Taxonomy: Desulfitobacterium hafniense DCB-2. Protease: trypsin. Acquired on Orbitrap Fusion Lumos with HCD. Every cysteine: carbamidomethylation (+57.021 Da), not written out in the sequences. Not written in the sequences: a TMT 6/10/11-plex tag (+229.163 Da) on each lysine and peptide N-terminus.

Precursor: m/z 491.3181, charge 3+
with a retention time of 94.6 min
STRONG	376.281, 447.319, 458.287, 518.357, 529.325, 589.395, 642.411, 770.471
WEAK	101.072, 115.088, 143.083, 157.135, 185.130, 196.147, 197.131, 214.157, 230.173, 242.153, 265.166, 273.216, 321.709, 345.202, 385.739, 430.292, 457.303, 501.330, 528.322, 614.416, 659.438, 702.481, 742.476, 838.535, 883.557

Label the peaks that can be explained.
376.28 -> y1 +K; 447.32 -> y2 +A; 518.36 -> y3 +A; 589.40 -> y4 +A; 702.48 -> y5 +I; 345.20 -> b1 +D; 458.29 -> b2 +I; 529.33 -> b3 +A; 642.41 -> b4 +L; 770.47 -> b5 +Q; 883.56 -> b6 +I; 430.29 -> a2; 501.33 -> a3; 614.42 -> a4; 742.48 -> a5; 115.09 -> internal AA-CO; 143.08 -> internal AA; 157.14 -> internal IA-CO; 185.13 -> internal IA; 214.16 -> internal LQ-CO; 242.15 -> internal LQ; 101.07 -> Imm-Q; 230.17 -> whole tag

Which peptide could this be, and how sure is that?
DIALQIAAAK
Conf.: confident

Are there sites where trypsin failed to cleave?
No.

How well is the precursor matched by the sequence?
The calculated m/z comes out at 491.3131, for an error of +10.1 ppm.

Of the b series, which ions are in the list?
b1, b2, b3, b4, b5 and b6.

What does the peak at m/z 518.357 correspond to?
m/z 518.357 corresponds to y3, i.e. the last 3 residues (AAK), charge 1+.